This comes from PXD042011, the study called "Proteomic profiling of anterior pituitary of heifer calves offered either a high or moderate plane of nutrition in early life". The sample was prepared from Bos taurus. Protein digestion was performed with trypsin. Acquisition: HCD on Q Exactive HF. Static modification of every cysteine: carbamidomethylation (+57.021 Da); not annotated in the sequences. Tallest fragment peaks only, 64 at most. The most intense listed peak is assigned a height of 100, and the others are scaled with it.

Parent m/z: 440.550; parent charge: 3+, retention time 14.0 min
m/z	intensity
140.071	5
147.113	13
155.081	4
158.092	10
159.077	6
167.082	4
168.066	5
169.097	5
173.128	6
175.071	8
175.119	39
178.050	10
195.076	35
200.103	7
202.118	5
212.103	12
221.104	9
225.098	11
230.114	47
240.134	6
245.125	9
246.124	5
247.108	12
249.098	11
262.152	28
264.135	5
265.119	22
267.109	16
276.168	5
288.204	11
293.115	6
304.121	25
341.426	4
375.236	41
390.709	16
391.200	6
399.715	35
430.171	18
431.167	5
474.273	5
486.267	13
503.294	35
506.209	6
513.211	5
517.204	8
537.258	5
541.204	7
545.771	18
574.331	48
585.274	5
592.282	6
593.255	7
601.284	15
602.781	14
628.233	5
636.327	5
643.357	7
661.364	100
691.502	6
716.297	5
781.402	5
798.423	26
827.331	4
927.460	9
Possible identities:
  TQYEHSAQISR	confident, 99%
PTMs: none
Matched intensity: 71%
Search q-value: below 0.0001
Taxon: Bos taurus
Neutral mass: 1318.628 Da
Ions assigned:
140.071	5	unassigned
147.113	13	unassigned
155.081	4	unassigned
158.092	10	y1-NH3
159.077	6	int(SA)
167.082	4	unassigned
168.066	5	unassigned
169.097	5	unassigned
173.128	6	unassigned
175.071	8	unassigned
175.119	39	y1
178.050	10	unassigned
195.076	35	unassigned
200.103	7	int(AQ)
202.118	5	a2
212.103	12	b2-H2O
221.104	9	unassigned
225.098	11	int(HS)
230.114	47	b2
240.134	6	unassigned
245.125	9	y2-NH3
246.124	5	unassigned
247.108	12	unassigned
249.098	11	int(EH-H2O)
262.152	28	y2
264.135	5	unassigned
265.119	22	int(YE-CO)
267.109	16	int(EH)
276.168	5	unassigned
288.204	11	unassigned
293.115	6	int(YE)
304.121	25	unassigned
341.426	4	unassigned
375.236	41	y3
390.709	16	y7-H2O 2+
391.200	6	y7-NH3 2+
399.715	35	y7 2+
430.171	18	int(YEH)
431.167	5	unassigned
474.273	5	unassigned
486.267	13	y4-NH3
503.294	35	y4
506.209	6	unassigned
513.211	5	unassigned
517.204	8	int(YEHS)
537.258	5	y9-NH3 2+
541.204	7	unassigned
545.771	18	y9 2+
574.331	48	y5
585.274	5	unassigned
592.282	6	unassigned
593.255	7	unassigned
601.284	15	y10-NH3 2+
602.781	14	unassigned
628.233	5	unassigned
636.327	5	unassigned
643.357	7	y6-H2O
661.364	100	y6
691.502	6	unassigned
716.297	5	unassigned
781.402	5	y7-NH3
798.423	26	y7
827.331	4	unassigned
927.460	9	y8